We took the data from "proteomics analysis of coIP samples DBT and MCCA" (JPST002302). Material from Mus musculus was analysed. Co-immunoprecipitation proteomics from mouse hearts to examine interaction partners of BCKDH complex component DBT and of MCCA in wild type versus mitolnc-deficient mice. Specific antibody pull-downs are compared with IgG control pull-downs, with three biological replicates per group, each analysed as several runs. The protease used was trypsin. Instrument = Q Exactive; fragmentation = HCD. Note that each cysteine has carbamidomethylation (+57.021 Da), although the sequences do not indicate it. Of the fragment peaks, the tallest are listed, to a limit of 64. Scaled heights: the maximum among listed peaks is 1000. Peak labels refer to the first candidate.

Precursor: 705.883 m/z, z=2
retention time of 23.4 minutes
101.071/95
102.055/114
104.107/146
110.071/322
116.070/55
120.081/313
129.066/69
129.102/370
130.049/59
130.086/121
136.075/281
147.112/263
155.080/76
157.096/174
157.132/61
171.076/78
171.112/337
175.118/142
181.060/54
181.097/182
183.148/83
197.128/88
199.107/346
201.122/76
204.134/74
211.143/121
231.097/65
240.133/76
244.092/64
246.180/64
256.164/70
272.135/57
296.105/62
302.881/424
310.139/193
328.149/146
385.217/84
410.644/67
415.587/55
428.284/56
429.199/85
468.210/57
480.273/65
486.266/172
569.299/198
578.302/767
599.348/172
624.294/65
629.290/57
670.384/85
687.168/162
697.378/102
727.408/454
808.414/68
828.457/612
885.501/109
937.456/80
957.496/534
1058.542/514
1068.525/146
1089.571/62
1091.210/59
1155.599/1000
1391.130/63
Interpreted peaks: 175.118 y1 +R | 272.135 y2 +N(-nh3) | 385.217 y3 +L | 486.266 y4 +T | 599.348 y5 +L | 670.384 y6 +A | 727.408 y7 +G | 828.457 y8 +T | 957.496 y9 +E | 1058.542 y10 +T | 1155.599 y11 +P | 578.302 y11^2 | 157.096 b2 +VG | 256.164 b3 +V | 569.299 y11-18^2 | 129.102 a2 | 101.071 GA-28 internal | 129.066 GA internal | 171.112 PT-28 internal | 181.097 PT-18 internal | 197.128 VP internal | 199.107 PT internal | 231.097 TE internal | 310.139 PTE-18 internal | 328.149 PTE internal | 429.199 PTET internal | 102.055 immonium E
Best match: VGVPTETGALTLN(-nh3)R [75%]; another sequence or form [25%]
Observed mass: 1409.751 Da